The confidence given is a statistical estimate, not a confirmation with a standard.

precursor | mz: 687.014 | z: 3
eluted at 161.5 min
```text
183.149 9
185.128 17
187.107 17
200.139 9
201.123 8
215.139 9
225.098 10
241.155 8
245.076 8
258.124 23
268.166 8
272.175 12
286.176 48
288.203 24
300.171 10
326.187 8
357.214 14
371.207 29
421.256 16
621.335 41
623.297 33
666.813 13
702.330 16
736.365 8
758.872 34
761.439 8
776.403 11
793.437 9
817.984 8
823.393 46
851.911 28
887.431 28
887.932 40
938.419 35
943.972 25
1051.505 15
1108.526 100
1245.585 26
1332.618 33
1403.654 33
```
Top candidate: TALAWLASHGLDSDAEFVR 0.99
Elemental formula: C92H139N25O29 | Explained intensity: 85% | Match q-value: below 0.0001 | Taxon: Chlorobaculum tepidum | Neutral mass: 2058.020 Da | Residues the ladder does not order: T1-A2, A15-E16, F17-R19
Marked peaks:
```text
183.149 9 (?)
185.128 17 (internal AL)
187.107 17 (?)
200.139 9 (?)
201.123 8 (?)
215.139 9 (?)
225.098 10 (internal SH)
241.155 8 (?)
245.076 8 (?)
258.124 23 (internal AW)
268.166 8 (b3-H2O)
272.175 12 (internal WL-CO)
286.176 48 (b3)
288.203 24 (?)
300.171 10 (internal WL)
326.187 8 (?)
357.214 14 (b4)
371.207 29 (internal LAW)
421.256 16 (y3)
621.335 41 (y5)
623.297 33 (y11++)
666.813 13 (y12++)
702.330 16 (y13++)
736.365 8 (y6)
758.872 34 (y14++)
761.439 8 (?)
776.403 11 (?)
793.437 9 (?)
817.984 8 (?)
823.393 46 (y7)
851.911 28 (y15++)
887.431 28 (y16++)
887.932 40 (y16++ iso1)
938.419 35 (y8)
943.972 25 (y17++)
1051.505 15 (y9)
1108.526 100 (y10)
1245.585 26 (y11)
1332.618 33 (y12)
1403.654 33 (y13)
```

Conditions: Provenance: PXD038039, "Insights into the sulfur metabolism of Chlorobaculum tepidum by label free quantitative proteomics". The biological material was derived from Chlorobaculum tepidum TLS. Sample details: material: whole cell lysate; time: 40 hours post incubation. Enzyme: trypsin. Fragmentation type: HCD.